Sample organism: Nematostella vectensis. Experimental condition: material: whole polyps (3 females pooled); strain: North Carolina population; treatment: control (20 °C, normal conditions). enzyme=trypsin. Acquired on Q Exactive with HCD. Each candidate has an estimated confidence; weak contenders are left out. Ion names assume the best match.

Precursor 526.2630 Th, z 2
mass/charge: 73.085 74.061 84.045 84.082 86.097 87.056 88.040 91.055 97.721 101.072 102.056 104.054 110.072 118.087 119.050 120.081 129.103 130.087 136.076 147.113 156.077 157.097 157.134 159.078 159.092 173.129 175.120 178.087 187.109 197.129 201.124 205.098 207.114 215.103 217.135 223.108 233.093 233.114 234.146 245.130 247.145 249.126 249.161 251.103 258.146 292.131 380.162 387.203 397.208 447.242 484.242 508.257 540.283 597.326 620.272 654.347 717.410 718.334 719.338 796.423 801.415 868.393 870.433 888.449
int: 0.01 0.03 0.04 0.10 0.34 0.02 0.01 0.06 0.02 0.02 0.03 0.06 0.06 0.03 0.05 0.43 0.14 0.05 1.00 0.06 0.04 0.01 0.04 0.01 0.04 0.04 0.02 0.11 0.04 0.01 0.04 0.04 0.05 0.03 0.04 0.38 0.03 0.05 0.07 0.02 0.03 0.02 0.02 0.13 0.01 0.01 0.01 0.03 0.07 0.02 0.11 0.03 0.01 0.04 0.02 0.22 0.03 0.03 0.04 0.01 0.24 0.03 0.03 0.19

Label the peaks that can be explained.
immonium K-NH3 = 84.08; immonium L/I = 86.10; immonium F = 120.08; y1-H2O = 129.10; y1-NH3 = 130.09; immonium Y = 136.08; y1 = 147.11; int(LS-CO) = 173.13; int(LS) = 201.12; int(FG) = 205.10; a2 = 223.11; b2-H2O = 233.09; y2 = 234.15; b2 = 251.10; int(GLS) = 258.15; int(SFG) = 292.13; b3-H2O = 380.16; y3 = 397.21; y4 = 484.24; y5 = 597.33; y6 = 654.35; y7 = 801.42; y8-H2O = 870.43; y8 = 888.45

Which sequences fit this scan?
YSFGLSYSK (0.99)